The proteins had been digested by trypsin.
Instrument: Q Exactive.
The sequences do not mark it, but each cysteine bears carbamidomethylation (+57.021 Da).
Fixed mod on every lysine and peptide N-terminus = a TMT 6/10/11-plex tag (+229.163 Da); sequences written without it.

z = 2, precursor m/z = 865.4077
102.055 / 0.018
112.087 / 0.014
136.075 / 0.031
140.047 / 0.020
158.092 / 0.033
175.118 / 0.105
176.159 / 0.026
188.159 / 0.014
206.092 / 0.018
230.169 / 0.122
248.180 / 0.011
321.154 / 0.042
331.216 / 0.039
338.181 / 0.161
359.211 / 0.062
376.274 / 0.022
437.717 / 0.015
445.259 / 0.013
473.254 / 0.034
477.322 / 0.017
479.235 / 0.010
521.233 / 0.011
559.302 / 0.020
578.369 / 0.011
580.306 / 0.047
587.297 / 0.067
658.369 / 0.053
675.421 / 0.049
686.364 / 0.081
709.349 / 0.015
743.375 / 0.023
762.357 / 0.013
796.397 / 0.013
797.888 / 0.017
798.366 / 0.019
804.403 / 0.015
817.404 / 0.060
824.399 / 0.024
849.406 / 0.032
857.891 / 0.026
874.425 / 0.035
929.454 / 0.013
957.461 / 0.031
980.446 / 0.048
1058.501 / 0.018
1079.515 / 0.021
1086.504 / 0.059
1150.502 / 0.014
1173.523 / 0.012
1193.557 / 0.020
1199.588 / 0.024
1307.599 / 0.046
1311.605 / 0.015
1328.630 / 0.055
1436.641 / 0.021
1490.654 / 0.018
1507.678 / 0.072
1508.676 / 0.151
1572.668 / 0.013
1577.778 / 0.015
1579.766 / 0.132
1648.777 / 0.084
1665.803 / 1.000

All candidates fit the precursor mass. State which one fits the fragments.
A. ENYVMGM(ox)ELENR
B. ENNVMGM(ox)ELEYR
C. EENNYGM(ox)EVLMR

The answer is B.

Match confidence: 99%
What each peak is:
m/z 102.055: imm. E
m/z 112.087: imm. R-17
m/z 136.075: imm. Y
m/z 158.092: y1-17
m/z 175.118: y1
m/z 230.169: intact tag
m/z 321.154: y2-17
m/z 331.216: a1
m/z 338.181: y2
m/z 359.211: b1
m/z 445.259: a2
m/z 473.254: b2
m/z 559.302: a3
m/z 580.306: y4
m/z 587.297: b3
m/z 658.369: a4
m/z 686.364: b4
m/z 709.349: y5
m/z 817.404: b5
m/z 849.406: y7-64
m/z 874.425: b6
m/z 957.461: b7-64
m/z 980.446: y8-64
m/z 1079.515: y9-64
m/z 1086.504: b8-64
m/z 1150.502: b8
m/z 1193.557: y10-64
m/z 1199.588: b9-64
m/z 1307.599: y11-64
m/z 1328.630: b10-64